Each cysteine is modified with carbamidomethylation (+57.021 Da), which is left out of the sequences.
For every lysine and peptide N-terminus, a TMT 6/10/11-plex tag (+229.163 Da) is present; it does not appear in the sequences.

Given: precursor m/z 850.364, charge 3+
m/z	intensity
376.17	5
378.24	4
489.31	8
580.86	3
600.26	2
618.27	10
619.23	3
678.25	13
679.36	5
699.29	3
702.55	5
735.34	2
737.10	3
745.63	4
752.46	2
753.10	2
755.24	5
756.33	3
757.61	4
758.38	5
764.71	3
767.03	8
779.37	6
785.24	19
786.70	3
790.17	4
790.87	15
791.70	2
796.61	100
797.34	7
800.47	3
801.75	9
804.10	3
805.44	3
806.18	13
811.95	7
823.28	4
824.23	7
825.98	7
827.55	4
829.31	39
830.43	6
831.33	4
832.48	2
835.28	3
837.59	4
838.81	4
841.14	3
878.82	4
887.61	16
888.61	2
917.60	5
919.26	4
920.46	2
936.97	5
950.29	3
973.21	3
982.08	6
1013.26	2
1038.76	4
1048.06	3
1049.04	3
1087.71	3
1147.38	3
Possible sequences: {"EFGDGS(ph)DENEM(ox)EEHELK": "very strong"}
Modified residues: phosphorylation on S6 and oxidation on M11
Elemental formula: C97[13C]8H160N23[15N]2O44PS
Taxon: Homo sapiens
Neutral mass: 2548.070 Da
Peak annotations: {"y13-H3PO4++": 887.61, "b4": 678.25, "y3": 618.27, "y2": 489.31, "b4 isotope": 679.36, "y1": 376.17, "b7-H3PO4": 919.26, "y3 isotope": 619.23, "b7-H3PO4 isotope": 920.46, "y3-H2O": 600.26, "b5": 735.34}

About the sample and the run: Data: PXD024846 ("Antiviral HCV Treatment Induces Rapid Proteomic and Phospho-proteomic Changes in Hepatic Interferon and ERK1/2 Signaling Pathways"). Sample organism: Homo sapiens. Sample details: material: liver biopsy; clinical group: chronic hepatitis C virus infection; treatment: before and after direct-acting antiviral therapy mixed in TMT plex. Acquired on Orbitrap Fusion. Fragment tolerance: 0.5 m/z.